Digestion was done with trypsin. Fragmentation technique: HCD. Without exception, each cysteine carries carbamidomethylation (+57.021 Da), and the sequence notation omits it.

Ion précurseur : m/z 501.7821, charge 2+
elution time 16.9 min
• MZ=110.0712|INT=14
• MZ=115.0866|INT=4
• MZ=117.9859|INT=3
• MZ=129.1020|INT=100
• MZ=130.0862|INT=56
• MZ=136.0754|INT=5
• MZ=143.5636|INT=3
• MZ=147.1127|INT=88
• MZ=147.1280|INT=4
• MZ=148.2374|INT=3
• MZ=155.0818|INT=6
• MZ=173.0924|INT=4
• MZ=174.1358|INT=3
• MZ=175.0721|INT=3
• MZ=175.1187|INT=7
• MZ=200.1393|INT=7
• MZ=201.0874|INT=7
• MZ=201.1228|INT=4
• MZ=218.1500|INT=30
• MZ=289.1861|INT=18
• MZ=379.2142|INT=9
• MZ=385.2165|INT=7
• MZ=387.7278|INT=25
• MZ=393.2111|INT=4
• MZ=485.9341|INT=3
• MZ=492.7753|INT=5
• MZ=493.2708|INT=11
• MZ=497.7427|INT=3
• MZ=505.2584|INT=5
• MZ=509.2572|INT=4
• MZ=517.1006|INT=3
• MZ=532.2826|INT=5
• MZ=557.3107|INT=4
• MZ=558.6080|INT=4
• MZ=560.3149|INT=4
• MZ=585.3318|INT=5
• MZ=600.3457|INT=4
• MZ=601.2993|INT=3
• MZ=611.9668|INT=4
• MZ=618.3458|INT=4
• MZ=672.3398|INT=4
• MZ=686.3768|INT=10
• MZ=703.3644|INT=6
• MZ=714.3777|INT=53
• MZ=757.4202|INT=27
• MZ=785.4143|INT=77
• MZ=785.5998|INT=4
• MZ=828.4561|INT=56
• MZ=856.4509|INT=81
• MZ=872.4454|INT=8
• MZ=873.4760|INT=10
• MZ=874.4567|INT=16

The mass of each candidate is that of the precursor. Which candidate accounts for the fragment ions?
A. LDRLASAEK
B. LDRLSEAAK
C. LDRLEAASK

LDRLSEAAK, option B.

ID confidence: 99%
Fragment ions: y1-H2O = 129.1020, y1-NH3 = 130.0862, y1 = 147.1127, internal EA-CO = 173.0924, y2-H2O = 200.1393, internal EA = 201.0874, a2 = 201.1228, y2 = 218.1500, y3 = 289.1861, y7-NH3^2 = 379.2142, b3 = 385.2165, y7^2 = 387.7278, b7^2 = 393.2111, precursor-H2O^2 = 492.7753, precursor-NH3^2 = 493.2708, y5 = 505.2584, b5 = 585.3318, y6 = 618.3458, b6 = 714.3777, y7-NH3 = 757.4202, b7 = 785.4143, a8 = 828.4561, b8 = 856.4509, y8-NH3 = 872.4454